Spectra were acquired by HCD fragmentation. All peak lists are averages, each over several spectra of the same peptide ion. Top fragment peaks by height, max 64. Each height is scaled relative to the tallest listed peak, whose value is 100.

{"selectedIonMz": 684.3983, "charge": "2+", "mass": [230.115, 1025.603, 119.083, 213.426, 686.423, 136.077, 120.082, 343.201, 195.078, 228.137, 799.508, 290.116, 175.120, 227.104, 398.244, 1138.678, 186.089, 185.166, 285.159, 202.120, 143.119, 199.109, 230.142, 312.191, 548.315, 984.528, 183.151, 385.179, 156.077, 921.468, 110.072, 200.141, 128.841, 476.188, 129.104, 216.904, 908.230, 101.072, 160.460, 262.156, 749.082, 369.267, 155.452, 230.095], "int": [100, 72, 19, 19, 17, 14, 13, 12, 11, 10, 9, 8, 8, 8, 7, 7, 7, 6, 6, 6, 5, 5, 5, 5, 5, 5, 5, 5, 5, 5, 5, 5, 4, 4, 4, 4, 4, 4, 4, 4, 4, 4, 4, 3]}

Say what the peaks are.
175.120 is y1 +R, 262.156 is y2 +S, 686.423 is y6, 799.508 is y7 +L, 1025.603 is y9 +PE, 1138.678 is y10 +L, 230.115 is b2 +TQ, 343.201 is b3 +L, 202.120 is a2, 199.109 is int(PE-CO), 227.104 is int(PE), 312.191 is int(PLT), 101.072 is imm Q

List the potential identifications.
1) TQLPELPLTLSR - 0.99

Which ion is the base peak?
m/z: 230.115 | Ion: b2 | Description: the first 2 residues (TQ), charge 1+

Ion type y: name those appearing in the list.
y1, y2, y6, y7, y9 and y10.